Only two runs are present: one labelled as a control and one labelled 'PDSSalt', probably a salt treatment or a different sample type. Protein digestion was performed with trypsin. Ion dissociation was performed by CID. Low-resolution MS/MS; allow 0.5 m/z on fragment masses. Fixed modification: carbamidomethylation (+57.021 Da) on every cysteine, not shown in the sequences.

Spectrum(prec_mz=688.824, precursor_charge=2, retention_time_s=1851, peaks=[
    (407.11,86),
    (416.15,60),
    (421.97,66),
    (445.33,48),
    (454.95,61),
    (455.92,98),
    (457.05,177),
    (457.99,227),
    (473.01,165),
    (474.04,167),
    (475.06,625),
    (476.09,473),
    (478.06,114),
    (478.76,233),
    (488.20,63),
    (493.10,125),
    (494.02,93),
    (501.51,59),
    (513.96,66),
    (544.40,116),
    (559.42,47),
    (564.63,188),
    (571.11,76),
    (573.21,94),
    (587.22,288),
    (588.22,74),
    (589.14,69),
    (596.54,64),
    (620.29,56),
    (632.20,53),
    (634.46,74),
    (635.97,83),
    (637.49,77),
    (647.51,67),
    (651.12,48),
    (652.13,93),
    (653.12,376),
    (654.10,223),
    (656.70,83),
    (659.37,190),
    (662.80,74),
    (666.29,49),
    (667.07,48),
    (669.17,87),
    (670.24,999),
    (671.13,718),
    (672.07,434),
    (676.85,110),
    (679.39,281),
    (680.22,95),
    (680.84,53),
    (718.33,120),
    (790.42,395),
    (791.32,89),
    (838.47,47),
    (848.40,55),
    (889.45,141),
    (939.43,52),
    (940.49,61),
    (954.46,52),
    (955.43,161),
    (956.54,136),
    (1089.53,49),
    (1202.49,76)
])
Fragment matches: 416.15 = y3 +QLR; 544.40 = y4 +Q; 659.37 = y5 +D; 790.42 = y6 +M; 889.45 = y7 +V; 445.33 = y7++; 573.21 = y9++ +QQ; 653.12 = y10++ +C; 488.20 = b4; 587.22 = b5 +V; 718.33 = b6 +M; 1089.53 = b9 +DQQ; 1202.49 = b10 +L; 588.22 = b5 M+1; 791.32 = y6 M+1
Rank 1: ACQQVMDQQLR
P(correct): 0.99
Intensity explained: 22%
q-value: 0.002
Residues whose order the peaks leave open: none